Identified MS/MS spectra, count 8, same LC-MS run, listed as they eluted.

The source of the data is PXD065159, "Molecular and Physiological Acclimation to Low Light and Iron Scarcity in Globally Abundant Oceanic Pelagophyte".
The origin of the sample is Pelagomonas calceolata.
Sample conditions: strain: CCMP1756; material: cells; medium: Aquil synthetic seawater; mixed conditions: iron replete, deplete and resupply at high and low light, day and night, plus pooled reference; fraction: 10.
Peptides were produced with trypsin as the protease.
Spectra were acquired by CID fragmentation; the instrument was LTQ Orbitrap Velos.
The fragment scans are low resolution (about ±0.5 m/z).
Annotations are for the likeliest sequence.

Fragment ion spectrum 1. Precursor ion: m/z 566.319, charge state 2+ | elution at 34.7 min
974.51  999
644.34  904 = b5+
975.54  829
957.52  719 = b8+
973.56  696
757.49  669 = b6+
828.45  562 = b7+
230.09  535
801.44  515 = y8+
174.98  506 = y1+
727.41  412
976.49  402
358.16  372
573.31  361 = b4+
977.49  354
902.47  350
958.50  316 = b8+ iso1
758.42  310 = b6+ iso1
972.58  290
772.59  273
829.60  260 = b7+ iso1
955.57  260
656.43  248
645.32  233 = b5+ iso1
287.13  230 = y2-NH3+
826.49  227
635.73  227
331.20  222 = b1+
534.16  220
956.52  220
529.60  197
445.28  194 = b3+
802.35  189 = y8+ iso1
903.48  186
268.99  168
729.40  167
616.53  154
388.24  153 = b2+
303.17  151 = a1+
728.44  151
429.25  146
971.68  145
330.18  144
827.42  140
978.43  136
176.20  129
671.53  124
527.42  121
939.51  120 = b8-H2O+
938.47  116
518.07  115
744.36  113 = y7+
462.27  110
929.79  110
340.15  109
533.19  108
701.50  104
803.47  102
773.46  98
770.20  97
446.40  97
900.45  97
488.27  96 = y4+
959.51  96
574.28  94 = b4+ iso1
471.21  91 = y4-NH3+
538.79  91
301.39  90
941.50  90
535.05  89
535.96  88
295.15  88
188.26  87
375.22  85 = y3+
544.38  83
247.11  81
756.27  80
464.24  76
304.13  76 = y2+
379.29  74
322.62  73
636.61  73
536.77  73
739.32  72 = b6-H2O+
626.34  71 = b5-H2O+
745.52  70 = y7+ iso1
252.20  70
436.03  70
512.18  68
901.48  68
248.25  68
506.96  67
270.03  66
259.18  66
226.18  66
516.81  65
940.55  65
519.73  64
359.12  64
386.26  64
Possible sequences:
1. [+229.1629]-TGGQALAER | 99%
Monoisotopic mass: 1130.6247 Da
Bond coverage: 8 of 8

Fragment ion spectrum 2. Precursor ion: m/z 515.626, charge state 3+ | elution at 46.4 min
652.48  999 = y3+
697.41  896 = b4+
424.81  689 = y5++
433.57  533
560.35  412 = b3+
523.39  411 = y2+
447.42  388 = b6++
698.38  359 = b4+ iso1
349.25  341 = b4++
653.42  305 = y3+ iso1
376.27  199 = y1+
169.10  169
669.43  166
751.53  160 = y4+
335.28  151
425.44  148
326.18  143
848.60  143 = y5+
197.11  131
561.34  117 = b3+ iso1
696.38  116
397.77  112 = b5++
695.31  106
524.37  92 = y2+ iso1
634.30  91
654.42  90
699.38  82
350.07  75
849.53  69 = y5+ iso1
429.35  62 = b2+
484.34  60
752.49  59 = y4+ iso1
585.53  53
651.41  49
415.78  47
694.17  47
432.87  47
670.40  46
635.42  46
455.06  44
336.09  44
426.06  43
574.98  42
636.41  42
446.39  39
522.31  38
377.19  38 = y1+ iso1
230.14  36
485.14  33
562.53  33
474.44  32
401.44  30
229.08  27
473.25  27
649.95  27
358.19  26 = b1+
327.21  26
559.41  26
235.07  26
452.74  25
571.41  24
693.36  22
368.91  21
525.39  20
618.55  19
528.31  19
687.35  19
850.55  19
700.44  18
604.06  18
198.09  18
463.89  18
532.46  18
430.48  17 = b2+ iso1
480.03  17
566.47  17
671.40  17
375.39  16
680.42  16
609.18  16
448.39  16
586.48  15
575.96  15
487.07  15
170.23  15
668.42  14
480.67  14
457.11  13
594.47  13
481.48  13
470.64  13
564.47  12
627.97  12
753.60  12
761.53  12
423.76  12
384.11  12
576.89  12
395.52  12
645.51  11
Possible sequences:
1. [+229.1629]-QAMHPVEFK[+229.1629] | 99%
Monoisotopic mass: 1543.8587 Da
Bond coverage: 8 of 8

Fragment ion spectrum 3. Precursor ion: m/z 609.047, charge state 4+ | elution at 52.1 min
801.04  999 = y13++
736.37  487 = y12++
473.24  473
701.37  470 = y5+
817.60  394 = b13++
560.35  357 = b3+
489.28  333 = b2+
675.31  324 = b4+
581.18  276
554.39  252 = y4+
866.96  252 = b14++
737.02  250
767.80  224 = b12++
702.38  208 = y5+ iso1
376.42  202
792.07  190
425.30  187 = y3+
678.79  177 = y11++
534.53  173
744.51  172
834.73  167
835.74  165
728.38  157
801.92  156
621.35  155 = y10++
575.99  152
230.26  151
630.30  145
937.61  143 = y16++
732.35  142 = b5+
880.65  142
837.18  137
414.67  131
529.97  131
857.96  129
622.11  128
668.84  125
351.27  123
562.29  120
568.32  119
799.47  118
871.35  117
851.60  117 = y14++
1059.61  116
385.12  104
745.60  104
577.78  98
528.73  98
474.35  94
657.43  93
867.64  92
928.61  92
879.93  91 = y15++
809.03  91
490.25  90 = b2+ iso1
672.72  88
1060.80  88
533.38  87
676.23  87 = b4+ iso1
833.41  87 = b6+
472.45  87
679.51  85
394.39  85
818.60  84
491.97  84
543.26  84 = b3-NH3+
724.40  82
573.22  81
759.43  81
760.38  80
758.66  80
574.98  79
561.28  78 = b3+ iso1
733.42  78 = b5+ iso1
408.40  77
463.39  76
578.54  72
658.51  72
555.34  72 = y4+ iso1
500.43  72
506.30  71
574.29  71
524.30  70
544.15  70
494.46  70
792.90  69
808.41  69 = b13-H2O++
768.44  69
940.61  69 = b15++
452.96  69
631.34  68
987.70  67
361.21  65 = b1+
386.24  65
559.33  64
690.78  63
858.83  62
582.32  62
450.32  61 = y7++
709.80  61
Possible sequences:
1. [+229.1629]-MQADGTEDDGREVVFEHLR | 99%
Monoisotopic mass: 2432.1593 Da
Bond coverage: 14 of 18

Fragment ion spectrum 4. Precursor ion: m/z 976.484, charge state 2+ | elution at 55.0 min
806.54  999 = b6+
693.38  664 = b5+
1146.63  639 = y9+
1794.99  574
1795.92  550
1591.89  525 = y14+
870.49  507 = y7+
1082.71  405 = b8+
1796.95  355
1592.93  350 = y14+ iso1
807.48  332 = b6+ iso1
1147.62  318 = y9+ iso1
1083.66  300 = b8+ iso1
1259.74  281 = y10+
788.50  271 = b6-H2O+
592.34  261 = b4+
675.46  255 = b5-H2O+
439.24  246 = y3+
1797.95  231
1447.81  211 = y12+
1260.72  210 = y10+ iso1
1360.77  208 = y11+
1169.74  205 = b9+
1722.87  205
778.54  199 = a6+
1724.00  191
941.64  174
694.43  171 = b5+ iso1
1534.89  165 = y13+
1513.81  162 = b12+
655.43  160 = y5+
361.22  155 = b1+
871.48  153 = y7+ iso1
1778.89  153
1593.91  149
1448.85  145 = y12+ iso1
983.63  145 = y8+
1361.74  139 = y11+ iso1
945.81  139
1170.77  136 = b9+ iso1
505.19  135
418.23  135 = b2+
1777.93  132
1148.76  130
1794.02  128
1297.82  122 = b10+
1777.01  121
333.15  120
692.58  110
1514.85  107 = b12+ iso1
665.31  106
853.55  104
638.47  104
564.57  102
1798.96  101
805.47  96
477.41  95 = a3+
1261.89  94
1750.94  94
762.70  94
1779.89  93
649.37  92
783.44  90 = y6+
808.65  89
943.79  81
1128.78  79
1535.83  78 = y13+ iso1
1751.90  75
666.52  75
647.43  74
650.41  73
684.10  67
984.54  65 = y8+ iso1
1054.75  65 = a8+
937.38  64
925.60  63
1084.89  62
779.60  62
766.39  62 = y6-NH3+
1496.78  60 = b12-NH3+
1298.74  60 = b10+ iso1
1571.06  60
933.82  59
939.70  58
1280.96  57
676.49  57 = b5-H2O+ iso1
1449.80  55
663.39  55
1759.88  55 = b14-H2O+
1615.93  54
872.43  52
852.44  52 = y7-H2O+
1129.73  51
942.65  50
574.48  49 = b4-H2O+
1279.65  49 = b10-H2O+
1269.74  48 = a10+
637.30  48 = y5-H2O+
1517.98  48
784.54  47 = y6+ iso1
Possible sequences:
1. [+229.1629]-MGSSTIYLSQSETYR | 99%
Monoisotopic mass: 1950.9560 Da
Bond coverage: 11 of 14

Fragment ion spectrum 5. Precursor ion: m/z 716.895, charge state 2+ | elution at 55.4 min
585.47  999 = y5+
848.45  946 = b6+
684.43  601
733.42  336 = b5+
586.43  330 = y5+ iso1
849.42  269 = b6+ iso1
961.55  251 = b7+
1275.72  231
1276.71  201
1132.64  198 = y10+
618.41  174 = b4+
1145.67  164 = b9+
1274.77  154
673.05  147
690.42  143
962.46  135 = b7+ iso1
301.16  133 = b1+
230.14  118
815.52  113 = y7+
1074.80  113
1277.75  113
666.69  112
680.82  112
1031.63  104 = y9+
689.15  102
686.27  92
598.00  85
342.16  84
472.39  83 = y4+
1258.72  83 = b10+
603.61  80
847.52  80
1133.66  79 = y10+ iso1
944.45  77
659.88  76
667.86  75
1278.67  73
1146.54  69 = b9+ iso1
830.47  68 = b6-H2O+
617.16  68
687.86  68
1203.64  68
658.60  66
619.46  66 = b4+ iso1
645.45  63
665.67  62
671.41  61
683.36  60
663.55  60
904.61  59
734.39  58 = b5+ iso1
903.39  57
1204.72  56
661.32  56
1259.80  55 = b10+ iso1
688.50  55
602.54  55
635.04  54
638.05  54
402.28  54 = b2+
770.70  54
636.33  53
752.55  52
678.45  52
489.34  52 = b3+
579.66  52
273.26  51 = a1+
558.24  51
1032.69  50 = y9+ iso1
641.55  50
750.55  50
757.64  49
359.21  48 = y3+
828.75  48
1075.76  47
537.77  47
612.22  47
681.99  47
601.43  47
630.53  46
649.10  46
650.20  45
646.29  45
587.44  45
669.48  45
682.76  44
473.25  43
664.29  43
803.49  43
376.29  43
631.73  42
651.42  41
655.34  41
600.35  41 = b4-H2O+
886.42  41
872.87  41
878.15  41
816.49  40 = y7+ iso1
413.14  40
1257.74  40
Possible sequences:
1. [+229.1629]-ATSEDDLIAIR | 99%
Monoisotopic mass: 1431.7772 Da
Bond coverage: 10 of 10

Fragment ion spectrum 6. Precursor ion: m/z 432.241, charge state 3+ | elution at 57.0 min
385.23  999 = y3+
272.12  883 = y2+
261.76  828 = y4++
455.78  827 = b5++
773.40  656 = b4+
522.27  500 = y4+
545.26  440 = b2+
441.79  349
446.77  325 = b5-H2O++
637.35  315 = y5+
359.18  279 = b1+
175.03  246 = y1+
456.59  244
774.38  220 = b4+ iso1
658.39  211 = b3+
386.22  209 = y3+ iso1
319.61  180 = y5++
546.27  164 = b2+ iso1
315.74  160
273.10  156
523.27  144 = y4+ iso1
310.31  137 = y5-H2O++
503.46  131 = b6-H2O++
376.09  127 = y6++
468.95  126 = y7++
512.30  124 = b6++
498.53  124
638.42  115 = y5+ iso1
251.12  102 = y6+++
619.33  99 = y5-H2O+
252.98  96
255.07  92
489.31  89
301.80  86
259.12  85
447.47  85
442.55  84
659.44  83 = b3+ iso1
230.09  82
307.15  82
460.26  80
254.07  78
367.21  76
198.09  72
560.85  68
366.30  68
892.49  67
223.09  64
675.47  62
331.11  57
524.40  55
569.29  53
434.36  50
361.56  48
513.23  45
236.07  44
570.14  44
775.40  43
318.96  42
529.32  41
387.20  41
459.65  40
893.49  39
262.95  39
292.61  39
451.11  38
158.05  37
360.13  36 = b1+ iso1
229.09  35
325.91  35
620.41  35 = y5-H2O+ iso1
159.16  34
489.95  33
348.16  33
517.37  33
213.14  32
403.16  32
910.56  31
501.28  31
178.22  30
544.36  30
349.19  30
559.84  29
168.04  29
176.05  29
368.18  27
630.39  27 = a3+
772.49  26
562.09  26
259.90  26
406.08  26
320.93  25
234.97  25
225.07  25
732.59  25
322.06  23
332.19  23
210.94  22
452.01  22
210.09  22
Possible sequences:
1. [+229.1629]-EWLDHLPR | 99%
Monoisotopic mass: 1293.7033 Da
Bond coverage: 7 of 7

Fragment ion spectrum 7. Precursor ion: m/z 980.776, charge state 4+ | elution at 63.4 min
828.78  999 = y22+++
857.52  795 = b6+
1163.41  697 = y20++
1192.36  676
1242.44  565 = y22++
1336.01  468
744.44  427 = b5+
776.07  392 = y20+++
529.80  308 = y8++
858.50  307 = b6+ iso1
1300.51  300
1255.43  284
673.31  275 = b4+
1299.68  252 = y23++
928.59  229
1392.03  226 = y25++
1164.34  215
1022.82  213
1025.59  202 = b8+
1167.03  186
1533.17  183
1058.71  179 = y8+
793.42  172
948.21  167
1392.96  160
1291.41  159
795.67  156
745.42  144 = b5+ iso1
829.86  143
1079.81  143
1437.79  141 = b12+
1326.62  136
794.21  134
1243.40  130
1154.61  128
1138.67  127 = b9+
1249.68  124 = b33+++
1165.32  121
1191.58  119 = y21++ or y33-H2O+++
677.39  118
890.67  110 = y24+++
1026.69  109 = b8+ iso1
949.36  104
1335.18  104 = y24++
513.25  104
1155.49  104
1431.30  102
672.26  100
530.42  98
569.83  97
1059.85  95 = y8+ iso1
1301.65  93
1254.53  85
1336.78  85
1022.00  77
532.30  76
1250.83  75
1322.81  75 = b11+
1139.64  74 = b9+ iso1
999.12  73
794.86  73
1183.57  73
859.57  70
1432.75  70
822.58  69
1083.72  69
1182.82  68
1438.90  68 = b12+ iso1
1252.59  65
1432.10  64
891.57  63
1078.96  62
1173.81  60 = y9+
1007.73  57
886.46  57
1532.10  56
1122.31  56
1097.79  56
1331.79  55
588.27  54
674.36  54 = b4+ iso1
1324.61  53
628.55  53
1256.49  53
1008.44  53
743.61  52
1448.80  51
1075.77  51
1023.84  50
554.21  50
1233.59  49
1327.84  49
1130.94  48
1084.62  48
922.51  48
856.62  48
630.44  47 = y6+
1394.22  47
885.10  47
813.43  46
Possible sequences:
1. [+229.1629]-TNLDALPAILADTGPAGSPQERESLDK[+229.1629]AGAAQQR | 99%
Monoisotopic mass: 3919.0805 Da
Bond coverage: 13 of 33

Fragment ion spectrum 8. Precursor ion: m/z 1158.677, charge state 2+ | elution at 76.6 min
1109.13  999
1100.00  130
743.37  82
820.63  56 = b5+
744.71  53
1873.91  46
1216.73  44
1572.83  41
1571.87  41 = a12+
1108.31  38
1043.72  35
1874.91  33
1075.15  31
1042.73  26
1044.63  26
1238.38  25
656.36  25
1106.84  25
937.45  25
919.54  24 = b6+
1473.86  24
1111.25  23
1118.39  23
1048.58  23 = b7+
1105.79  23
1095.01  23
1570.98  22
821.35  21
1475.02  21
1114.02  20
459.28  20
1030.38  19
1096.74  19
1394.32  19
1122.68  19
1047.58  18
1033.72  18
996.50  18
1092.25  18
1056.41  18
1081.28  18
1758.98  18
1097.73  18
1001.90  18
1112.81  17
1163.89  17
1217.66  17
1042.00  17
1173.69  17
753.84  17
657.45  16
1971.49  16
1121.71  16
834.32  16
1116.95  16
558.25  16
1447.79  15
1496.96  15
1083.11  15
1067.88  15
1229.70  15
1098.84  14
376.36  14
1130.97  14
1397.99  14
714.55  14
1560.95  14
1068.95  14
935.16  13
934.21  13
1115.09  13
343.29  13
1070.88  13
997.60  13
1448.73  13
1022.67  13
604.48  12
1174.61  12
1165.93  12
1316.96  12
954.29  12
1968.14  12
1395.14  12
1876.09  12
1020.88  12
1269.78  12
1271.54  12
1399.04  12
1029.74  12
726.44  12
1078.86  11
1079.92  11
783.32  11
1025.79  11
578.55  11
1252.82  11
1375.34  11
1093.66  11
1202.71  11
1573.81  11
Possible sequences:
1. [+229.1629]-TQVFDVEDPLILLVEK[+229.1629] | 90%
Monoisotopic mass: 2315.3394 Da
Bond coverage: 3 of 15